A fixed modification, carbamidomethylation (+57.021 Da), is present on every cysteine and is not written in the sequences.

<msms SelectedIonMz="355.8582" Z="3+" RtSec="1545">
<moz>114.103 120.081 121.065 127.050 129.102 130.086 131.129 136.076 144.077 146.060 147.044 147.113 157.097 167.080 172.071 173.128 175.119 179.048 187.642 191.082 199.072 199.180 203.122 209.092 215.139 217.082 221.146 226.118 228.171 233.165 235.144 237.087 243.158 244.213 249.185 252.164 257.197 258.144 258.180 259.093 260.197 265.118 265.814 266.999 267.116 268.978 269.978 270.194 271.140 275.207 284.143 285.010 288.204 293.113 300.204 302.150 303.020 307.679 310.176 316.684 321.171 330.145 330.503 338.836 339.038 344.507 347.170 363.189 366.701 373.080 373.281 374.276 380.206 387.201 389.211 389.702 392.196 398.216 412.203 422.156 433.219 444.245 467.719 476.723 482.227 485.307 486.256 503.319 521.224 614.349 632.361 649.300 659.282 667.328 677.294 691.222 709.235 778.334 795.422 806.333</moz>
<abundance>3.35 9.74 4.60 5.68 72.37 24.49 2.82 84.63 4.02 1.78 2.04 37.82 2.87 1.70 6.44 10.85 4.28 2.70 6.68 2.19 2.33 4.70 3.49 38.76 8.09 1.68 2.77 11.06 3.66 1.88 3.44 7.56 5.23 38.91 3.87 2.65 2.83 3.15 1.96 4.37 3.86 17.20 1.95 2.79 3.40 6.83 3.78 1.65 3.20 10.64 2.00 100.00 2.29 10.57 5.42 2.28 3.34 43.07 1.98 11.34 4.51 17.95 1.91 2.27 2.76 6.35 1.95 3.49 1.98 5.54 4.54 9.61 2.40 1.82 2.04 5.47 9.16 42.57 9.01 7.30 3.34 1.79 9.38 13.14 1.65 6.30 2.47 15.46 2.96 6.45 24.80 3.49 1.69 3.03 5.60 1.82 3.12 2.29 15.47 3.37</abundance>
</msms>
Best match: NGVYEEVKK - secure
Modified residues: none | Calculated monoisotopic mass: 1064.5502 Da | Share of listed intensity explained: 48% | Backbone bonds with an ion: 7 of 8 | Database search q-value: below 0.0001 | Residues the ladder does not order: N1-G2
Peaks accounted for: 147.113 [y1], 275.207 [y2], 374.276 [y3], 187.642 [y3++], 503.319 [y4], 252.164 [y4++], 632.361 [y5], 316.684 [y5++], 795.422 [y6], 398.216 [y6++], 265.814 [y6+++], 172.071 [b2], 271.140 [b3], 129.102 [y1-H2O], 130.086 [y1-NH3], 257.197 [y2-H2O], 258.180 [y2-NH3], 485.307 [y4-H2O], 243.158 [y4-H2O++], 614.349 [y5-H2O], 307.679 [y5-H2O++], 389.211 [y6-H2O++], 389.702 [y6-NH3++], 144.077 [a2], 422.156 [YEE internal], 486.256 [EEVK internal], 521.224 [VYEE internal], 136.076 [imm(Y)]

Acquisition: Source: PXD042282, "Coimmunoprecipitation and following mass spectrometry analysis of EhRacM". The sample under study is from Entamoeba histolytica HM-1:IMSS. Conditions of this sample: strain: HM-1:IMSS; material: trophozoites; genotype: empty vector (pEhEx-HA mock); treatment: DSP crosslinking; medium: BIS medium; extract: anti-HA co-immunoprecipitation eluate. The enzyme used for digestion was trypsin. The mass spectrometer was Orbitrap Fusion Lumos.